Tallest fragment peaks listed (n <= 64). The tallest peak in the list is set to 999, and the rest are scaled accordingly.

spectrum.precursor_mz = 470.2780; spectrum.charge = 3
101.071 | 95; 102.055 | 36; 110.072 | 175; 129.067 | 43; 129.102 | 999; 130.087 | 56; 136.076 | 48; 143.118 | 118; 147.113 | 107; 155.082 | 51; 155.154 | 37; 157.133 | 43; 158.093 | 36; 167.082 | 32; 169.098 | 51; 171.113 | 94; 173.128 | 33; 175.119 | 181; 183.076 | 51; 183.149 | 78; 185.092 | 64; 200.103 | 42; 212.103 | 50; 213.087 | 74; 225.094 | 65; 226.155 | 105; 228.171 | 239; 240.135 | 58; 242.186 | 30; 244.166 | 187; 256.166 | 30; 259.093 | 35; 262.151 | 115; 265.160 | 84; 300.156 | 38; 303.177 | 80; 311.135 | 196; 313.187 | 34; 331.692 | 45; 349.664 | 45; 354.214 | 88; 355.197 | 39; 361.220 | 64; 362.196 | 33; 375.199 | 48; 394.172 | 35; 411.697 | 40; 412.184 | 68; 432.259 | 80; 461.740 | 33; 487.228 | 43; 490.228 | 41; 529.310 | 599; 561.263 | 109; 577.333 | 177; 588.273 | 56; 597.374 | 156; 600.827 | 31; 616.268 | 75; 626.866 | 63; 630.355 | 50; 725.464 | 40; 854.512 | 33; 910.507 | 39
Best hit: [Carbamidomethyl]-VVGLEEKPKQPK, high, 85%
Modifications: carbamidomethylation on the N-terminus
Chemical formula: C63H109N17O19
Precursor mass error: +2.6 ppm
Cleavages seen: 8 of 11
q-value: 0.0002
Protein: Glucose-1-phosphate thymidylyltransferase (OGH68_11775, A0ABY6I525)
Residues: 152-163
Interpreted peaks:
101.071,immonium Q
102.055,immonium E
129.102,a1
130.087,y1-17
147.113,y1
226.155,y2-18
228.171,a2
244.166,y2
256.166,b2
300.156,GLE internal
313.187,b3
354.214,y3-18
355.197,y3-17
577.333,y10^2
597.374,y5
626.866,y11^2
725.464,y6
854.512,y7

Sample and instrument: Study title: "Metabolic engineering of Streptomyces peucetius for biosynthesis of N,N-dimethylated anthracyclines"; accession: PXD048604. The sample originates from Streptomyces peucetius subsp. caesius. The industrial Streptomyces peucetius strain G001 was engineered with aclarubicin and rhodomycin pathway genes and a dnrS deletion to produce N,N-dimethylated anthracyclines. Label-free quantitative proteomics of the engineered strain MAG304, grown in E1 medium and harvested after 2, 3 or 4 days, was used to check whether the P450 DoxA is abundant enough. The digesting enzyme was trypsin. Run on Q Exactive HF, fragmented with HCD.